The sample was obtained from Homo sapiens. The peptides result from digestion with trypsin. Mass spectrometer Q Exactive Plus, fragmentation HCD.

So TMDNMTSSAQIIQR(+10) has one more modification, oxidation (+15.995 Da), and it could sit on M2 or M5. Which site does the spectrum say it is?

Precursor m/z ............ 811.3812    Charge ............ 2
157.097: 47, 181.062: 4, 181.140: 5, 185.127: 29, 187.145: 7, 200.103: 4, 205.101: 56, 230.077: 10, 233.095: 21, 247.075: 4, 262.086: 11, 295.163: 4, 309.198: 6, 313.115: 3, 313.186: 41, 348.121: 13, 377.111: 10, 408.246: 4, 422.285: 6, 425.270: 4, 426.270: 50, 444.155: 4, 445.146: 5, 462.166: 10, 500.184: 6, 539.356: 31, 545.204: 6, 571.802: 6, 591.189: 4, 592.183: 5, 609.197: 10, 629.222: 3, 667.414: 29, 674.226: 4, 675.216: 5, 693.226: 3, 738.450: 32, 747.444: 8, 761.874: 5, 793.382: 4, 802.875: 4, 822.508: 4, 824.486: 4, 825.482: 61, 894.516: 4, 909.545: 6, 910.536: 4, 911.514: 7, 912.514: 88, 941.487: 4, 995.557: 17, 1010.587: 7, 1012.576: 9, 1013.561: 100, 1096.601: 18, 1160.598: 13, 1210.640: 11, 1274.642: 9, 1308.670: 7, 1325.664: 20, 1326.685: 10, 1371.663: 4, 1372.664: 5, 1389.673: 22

b2+ at 233.095, y10+ at 1160.598 and y12+ at 1389.673 can be explained by M5 but not by M2. Modification site M5, peptide TMDNM(ox)TSSAQIIQR(+10).

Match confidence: high, 99%
Fragment ions: 185.127 is y1+, 313.186 is y2+, 426.270 is y3+, 539.356 is y4+, 667.414 is y5+, 738.450 is y6+, 825.482 is y7+, 912.514 is y8+, 1013.561 is y9+, 1160.598 is y10+, 1274.642 is y11+, 1389.673 is y12+, 233.095 is b2+, 348.121 is b3+, 462.166 is b4+, 609.197 is b5+, 995.557 is y9-H2O+, 1096.601 is y10-CH4SO+, 571.802 is y10-H2O++, 1210.640 is y11-CH4SO+, 1325.664 is y12-CH4SO+, 1371.663 is y12-H2O+, 444.155 is b4-H2O+, 545.204 is b5-CH4SO+, 591.189 is b5-H2O+, 693.226 is b6-NH3+, 205.101 is a2+, 802.875 is prec-NH3++, 200.103 is internal AQ, 230.077 is internal DN, 247.075 is internal MD, 262.086 is internal NM(ox), 377.111 is internal DNM(ox), 1372.664 is y12-H2O+ iso1